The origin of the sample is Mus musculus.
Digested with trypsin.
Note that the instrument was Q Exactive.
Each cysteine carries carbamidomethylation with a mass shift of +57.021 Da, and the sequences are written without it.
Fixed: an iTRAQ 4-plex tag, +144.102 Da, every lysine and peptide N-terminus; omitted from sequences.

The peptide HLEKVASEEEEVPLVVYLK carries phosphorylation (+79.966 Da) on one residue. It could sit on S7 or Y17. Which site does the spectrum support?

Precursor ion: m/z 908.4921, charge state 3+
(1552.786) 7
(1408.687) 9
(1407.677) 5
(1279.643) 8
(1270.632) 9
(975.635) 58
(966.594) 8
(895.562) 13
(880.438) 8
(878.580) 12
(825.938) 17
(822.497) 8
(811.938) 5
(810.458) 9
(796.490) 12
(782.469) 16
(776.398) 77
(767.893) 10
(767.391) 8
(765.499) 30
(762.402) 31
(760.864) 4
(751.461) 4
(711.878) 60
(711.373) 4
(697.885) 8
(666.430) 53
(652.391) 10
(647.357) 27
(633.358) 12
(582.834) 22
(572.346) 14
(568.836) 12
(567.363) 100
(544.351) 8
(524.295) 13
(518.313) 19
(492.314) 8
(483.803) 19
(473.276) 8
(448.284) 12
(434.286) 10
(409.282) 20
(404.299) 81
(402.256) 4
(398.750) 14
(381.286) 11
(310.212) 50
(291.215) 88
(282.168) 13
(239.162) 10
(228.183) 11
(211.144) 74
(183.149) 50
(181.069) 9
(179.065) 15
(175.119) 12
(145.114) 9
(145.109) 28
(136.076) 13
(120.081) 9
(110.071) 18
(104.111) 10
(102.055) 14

What is seen for y3 at 567.363, y4 at 666.430 and y7 at 975.635 fits S7 and does not fit Y17. The peptide is HLEKVAS(+79.97)EEEEVPLVVYLK; the site is S7.

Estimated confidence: 99%
Fragment annotation:
| m/z | ion |
|---|---|
| 102.06 | Imm-E |
| 110.07 | Imm-H |
| 136.08 | Imm-Y |
| 145.11 | whole tag |
| 183.15 | PL-CO internal |
| 211.14 | PL internal |
| 282.17 | b1 |
| 291.22 | y1 |
| 310.21 | VPL internal |
| 398.75 | b4²⁺ |
| 404.30 | y2 |
| 409.28 | VPLV internal |
| 448.28 | b5²⁺ |
| 483.80 | b6²⁺ |
| 518.31 | b7-H3PO4²⁺ |
| 524.30 | b3 |
| 567.36 | y3 |
| 572.35 | PLVVY internal |
| 582.83 | b8-H3PO4²⁺ |
| 647.36 | b9-H3PO4²⁺ |
| 666.43 | y4 |
| 711.88 | b10-H3PO4²⁺ |
| 760.86 | b10²⁺ |
| 765.50 | y5 |
| 776.40 | b11-H3PO4²⁺ |
| 796.49 | b4 |
| 825.94 | b12-H3PO4²⁺ |
| 878.58 | y6 |
| 895.56 | b5 |
| 966.59 | b6 |
| 975.64 | y7 |